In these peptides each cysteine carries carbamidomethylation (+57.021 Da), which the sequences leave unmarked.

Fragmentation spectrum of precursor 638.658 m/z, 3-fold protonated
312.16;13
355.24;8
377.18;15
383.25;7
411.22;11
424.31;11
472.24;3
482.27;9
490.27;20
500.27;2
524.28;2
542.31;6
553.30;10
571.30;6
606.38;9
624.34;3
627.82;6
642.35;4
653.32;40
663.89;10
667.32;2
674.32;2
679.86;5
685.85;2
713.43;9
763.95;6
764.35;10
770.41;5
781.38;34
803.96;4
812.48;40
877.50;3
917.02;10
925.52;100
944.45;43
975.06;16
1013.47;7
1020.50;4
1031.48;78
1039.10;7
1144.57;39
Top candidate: ESLVAAAQLSYQYISDR
Reliability: 99%
Molecular formula: C84H132N22O29
Calculated monoisotopic mass: 1912.9531 Da
Intensity explained: 57%
Bonds covered: 10 of 16
From protein: Chaperone protein ClpC1, chloroplastic (CLPC1, Q9FI56)
Residues: 463-479
Organism: Arabidopsis thaliana
Specificity: one end was not made by the enzyme
Order not shown by the fragments: E1-A5, S15-R17
Annotated peaks: b3-H2O = 312.16, internal LVAA = 355.24, y3 = 377.18, b4-H2O = 411.22, y4 = 490.27, b5 = 500.27, b6-H2O = 553.30, b6 = 571.30, b7-H2O = 624.34, y10-H2O^2+ = 627.82, b7 = 642.35, y5 = 653.32, y6-NH3 = 764.35, b8 = 770.41, y6 = 781.38, y7 = 944.45, y8-H2O = 1013.47, y8 = 1031.48, y9 = 1144.57

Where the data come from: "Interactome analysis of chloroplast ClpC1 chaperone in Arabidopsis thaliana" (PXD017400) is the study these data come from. Sample organism: Arabidopsis thaliana. Conditions of this sample: material: rosette leaf, StrepTactin affinity eluate. The enzyme used for digestion was trypsin. Instrument for these spectra: Q Exactive.